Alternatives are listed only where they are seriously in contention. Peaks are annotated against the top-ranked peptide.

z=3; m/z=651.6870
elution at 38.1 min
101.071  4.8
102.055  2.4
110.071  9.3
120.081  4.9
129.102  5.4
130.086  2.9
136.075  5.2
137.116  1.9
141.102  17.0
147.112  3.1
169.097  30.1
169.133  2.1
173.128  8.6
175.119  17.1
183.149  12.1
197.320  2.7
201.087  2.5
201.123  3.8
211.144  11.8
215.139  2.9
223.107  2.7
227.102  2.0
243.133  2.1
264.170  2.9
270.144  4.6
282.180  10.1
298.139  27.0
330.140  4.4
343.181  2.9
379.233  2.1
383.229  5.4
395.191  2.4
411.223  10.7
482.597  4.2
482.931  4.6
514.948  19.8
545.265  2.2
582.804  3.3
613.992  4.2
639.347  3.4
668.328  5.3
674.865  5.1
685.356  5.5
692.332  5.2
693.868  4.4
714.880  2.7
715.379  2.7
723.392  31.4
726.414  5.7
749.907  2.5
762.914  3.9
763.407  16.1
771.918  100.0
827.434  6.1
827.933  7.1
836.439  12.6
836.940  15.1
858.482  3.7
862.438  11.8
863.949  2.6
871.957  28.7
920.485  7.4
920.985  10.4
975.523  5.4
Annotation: 175.119 y1 +R | 685.356 y5 | 343.181 y5++ | 582.804 y9++ | 639.347 y10++ +L | 674.865 y11++ +A | 723.392 y12++ +P | 771.918 y13++ +P | 836.439 y14++ +E | 871.957 y15++ +A | 920.485 y16++ +P | 613.992 y16+++ | 211.144 b2 +LP | 282.180 b3 +A | 411.223 b4 +E | 668.328 y5-NH3 | 714.880 y12-NH3++ | 762.914 y13-H2O++ | 763.407 y13-NH3++ | 827.434 y14-H2O++ | 827.933 y14-NH3++ | 264.170 b3-H2O | 183.149 a2 | 383.229 a4 | 141.102 internal-PA-CO | 169.097 internal-PA | 201.087 internal-AE | 227.102 internal-EP | 298.139 internal-PAE | 379.233 internal-PPAL | 395.191 internal-PAEP | 101.071 imm. Q | 102.055 imm. E | 110.071 imm. H | 715.379 y12-NH3++ iso1 | 836.940 y14++ iso1 | 920.985 y16++ iso1
Peptide: LPAEPPALLQTHPPC[+57.0215]RR, probability 0.99
Mods: carbamidomethylation on C15; Molecular formula: C86H141N27O23S; Precursor error: -1.2 ppm; Share of listed intensity explained: 77%; Bond coverage: 10 of 16; From protein: A-kinase anchor protein 1, mitochondrial (AKAP1, Q92667); Residues: 88-104; Precursor neutral mass: 1952.039 Da; Order not shown by the fragments: L9-H12, P13-R16

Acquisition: The specimen is from Homo sapiens. Recorded for this sample: strain: HEK293; material: cells; extract: total proteome; method: SILAC labelling; fraction: 02. The proteins underwent trypsin digestion. Fragmentation mode: HCD.